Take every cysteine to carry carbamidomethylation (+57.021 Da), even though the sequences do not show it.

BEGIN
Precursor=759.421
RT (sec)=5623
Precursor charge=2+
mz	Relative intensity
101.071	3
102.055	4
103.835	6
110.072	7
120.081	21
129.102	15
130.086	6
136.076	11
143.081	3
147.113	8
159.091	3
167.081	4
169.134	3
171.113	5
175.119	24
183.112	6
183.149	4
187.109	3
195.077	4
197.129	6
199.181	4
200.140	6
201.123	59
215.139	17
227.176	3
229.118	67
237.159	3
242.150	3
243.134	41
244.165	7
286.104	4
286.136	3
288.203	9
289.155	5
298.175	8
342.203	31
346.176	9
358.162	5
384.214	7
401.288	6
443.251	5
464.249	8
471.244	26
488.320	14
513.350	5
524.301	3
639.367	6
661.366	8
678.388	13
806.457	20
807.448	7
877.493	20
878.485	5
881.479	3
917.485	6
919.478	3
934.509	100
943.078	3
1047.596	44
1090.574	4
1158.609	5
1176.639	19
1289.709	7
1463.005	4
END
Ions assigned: 175.119 is y1 +R, 288.203 is y2 +L, 401.288 is y3 +I, 488.320 is y4 +S, 678.388 is y5 +W[Trp->Kynurenin], 806.457 is y6 +Q, 877.493 is y7 +A, 934.509 is y8 +G, 1047.596 is y9 +I, 524.301 is y9++, 1176.639 is y10 +E, 229.118 is b2 +DI, 342.203 is b3 +L, 471.244 is b4 +E, 661.366 is y5-NH3, 917.485 is y8-NH3, 201.123 is a2, 443.251 is a4, 171.113 is int IG, 199.181 is int IL-CO, 215.139 is int LE-CO, 227.176 is int IL, 242.150 is int IGA, 243.134 is int LE, 101.071 is imm Q, 102.055 is imm E, 159.091 is imm W
Candidates:
  DILEIGAQW[Trp->Kynurenin]SILR (confidence 90%)
PTMs: oxidation to kynurenine on W9; Explained intensity: 71%; Backbone bonds with an ion: 11 of 12; Source protein: 26S proteasome non-ATPase regulatory subunit 8 (PSMD8, P48556); Protein's organism: Homo sapiens; Residues the ladder does not order: D1-I2

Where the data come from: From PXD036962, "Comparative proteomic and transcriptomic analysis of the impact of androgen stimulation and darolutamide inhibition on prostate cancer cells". The sample is from Homo sapiens. Experimental condition: strain: VCaP; material: prostate cancer cell line. Proteins were proteolysed with trypsin. Which instrument and fragmentation? Q Exactive Plus and HCD.